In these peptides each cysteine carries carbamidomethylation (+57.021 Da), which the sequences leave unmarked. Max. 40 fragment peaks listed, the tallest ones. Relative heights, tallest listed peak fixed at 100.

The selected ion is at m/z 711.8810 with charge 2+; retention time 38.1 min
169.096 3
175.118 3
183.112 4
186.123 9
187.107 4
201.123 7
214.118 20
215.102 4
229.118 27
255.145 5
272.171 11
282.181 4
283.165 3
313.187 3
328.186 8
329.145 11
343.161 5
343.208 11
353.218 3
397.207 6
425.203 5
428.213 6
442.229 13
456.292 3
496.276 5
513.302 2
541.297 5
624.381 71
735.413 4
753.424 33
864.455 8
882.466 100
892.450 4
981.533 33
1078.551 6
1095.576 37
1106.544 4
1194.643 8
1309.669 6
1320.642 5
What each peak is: internal PA = 169.096, y1+ = 175.118, internal VN-CO = 186.123, internal DV-CO = 187.107, a2+ = 201.123, internal VN = 214.118, internal DV = 215.102, b2+ = 229.118, y2-NH3+ = 255.145, y2+ = 272.171, internal PAL = 282.181, internal VNV = 313.187, b3+ = 328.186, internal DVN = 329.145, internal NVE = 343.161, y3+ = 343.208, internal PALA = 353.218, b4-NH3+ = 425.203, internal DVNV = 428.213, b4+ = 442.229, y4+ = 456.292, a5+ = 513.302, b5+ = 541.297, y6+ = 624.381, y7-H2O+ = 735.413, y7+ = 753.424, y8-H2O+ = 864.455, y8+ = 882.466, y9+ = 981.533, y10-NH3+ = 1078.551, y10+ = 1095.576, y11+ = 1194.643, y12+ = 1309.669
Best hit: IDVNVEEPALAPR (confidence 99%)
Modified residues: none; Formula: C62H103N17O21; Mass error: -2.8 ppm; Intensity explained: 94%; Bond coverage: 11 of 12; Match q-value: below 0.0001

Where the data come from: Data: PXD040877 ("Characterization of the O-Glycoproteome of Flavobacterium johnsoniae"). The analysed material came from Flavobacterium johnsoniae UW101. Sample details: strain: UW101; extract: SDS-PAGE gel bands, trypsin digest. The peptides result from digestion with trypsin. Mass spectrometer: Orbitrap Fusion Lumos.